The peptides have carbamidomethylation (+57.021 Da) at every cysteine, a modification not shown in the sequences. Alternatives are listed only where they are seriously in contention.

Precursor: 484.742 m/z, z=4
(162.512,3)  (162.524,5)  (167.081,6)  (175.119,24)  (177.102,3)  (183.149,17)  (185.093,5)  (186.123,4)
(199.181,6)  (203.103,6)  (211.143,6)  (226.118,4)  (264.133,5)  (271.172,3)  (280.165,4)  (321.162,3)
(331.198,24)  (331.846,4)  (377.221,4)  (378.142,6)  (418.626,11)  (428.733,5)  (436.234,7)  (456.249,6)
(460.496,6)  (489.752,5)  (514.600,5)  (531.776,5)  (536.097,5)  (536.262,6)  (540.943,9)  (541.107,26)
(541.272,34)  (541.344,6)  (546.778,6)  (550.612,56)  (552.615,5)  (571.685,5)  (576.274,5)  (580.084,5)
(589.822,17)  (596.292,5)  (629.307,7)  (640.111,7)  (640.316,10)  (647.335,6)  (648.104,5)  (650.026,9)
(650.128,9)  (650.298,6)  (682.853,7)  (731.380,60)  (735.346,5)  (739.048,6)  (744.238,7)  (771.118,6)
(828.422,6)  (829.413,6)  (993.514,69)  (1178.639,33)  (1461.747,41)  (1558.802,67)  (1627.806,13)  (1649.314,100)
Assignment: PIS(+79.97)PPADGKHEALDRPR
Reliability: 99%
PTMs: phosphorylation on S3; Formula: C80H131N26O28P; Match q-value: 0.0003; From protein: SH3 and multiple ankyrin repeat domains protein 3 (LOC113059172, A0A6P6LIC5); Position in protein: 2-18; Residues the ladder does not order: P1-I2, G8-K9, E11-P16
Interpreted peaks:
(162.512,3)(?)  (162.524,5)(?)  (167.081,6)(?)  (175.119,24)(y1)  (177.102,3)(?)  (183.149,17)(a2)  (185.093,5)(?)  (186.123,4)(internal GK)
(199.181,6)(?)  (203.103,6)(?)  (211.143,6)(b2)  (226.118,4)(?)  (264.133,5)(?)  (271.172,3)(?)  (280.165,4)(b3-H3PO4)  (321.162,3)(?)
(331.198,24)(?)  (331.846,4)(y8(3+))  (377.221,4)(b4-H3PO4)  (378.142,6)(b3)  (418.626,11)(?)  (428.733,5)(y7(2+))  (436.234,7)(?)  (456.249,6)(?)
(460.496,6)(?)  (489.752,5)(?)  (514.600,5)(?)  (531.776,5)(?)  (536.097,5)(?)  (536.262,6)(?)  (540.943,9)(?)  (541.107,26)(?)
(541.272,34)(?)  (541.344,6)(?)  (546.778,6)(?)  (550.612,56)(?)  (552.615,5)(?)  (571.685,5)(?)  (576.274,5)(?)  (580.084,5)(?)
(589.822,17)(y10(2+))  (596.292,5)(?)  (629.307,7)(?)  (640.111,7)(?)  (640.316,10)(?)  (647.335,6)(y11(2+))  (648.104,5)(?)  (650.026,9)(?)
(650.128,9)(?)  (650.298,6)(?)  (682.853,7)(y12(2+))  (731.380,60)(y13(2+))  (735.346,5)(?)  (739.048,6)(?)  (744.238,7)(?)  (771.118,6)(?)
(828.422,6)(?)  (829.413,6)(?)  (993.514,69)(y8)  (1178.639,33)(y10)  (1461.747,41)(y13)  (1558.802,67)(y14)  (1627.806,13)(y15-H3PO4)  (1649.314,100)(?)

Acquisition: The material is from Carassius carassius. Conditions of this sample: material: brain; extract: phosphopeptides (TiO2 enrichment). Digest: trypsin. Recorded on Q Exactive.